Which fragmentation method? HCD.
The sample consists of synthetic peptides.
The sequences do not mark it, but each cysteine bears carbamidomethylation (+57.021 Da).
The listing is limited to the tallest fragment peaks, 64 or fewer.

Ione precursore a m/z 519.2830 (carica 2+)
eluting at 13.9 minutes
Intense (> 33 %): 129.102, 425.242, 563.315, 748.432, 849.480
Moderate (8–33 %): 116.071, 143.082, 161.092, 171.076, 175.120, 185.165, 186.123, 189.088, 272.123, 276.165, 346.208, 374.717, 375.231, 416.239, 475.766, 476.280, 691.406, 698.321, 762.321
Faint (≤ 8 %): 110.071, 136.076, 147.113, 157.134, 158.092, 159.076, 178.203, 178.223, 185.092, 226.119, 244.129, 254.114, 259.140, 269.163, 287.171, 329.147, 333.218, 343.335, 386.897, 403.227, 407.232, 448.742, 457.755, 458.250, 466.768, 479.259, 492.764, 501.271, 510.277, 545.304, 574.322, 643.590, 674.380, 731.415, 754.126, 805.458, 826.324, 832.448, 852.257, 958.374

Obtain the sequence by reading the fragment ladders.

Given a precursor m/z of 519.2830 and a charge of 2+, the neutral mass equals 1036.551 Da.

Series: y; read from: C-terminus; start: water plus a proton (19.018):
y1 175.120: +156.102 = R
y2 276.165: +101.045 = T
y3 375.231: +99.066 = V
y4 476.280: +101.049 = T
y5 563.315: +87.035 = S
y6 691.406: +128.091 = K
y7 748.432: +57.026 = G
y8 849.480: +101.048 = T
Going from the last y ion to the whole peptide (MH+): 188.08 = a gap (could be G + M, or S + T, in either order)

What the steps support is {188.08}TGKSTVTR; they leave the rest open.

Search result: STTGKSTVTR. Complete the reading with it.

ST accounts for the 188.08 gap (calc. 188.080).
Its calculated mass is 1036.551 Da, and the precursor gives 1036.551.

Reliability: high
Identified fragments:
mz,ion
158.092,y1-NH3
159.076,internal TG
161.092,a2
171.076,b2-H2O
175.120,y1
186.123,internal GK
189.088,b2
259.140,y2-NH3
269.163,internal TGK-H2O
272.123,b3-H2O
276.165,y2
287.171,internal TGK
329.147,b4-H2O
346.208,y6²⁺
374.717,y7²⁺
375.231,y3
416.239,y8-H2O²⁺
425.242,y8²⁺
466.768,y9-H2O²⁺
475.766,y9²⁺
476.280,y4
510.277,precursor-H2O²⁺
545.304,y5-H2O
563.315,y5
674.380,y6-NH3
691.406,y6
731.415,y7-NH3
748.432,y7
832.448,y8-NH3
849.480,y8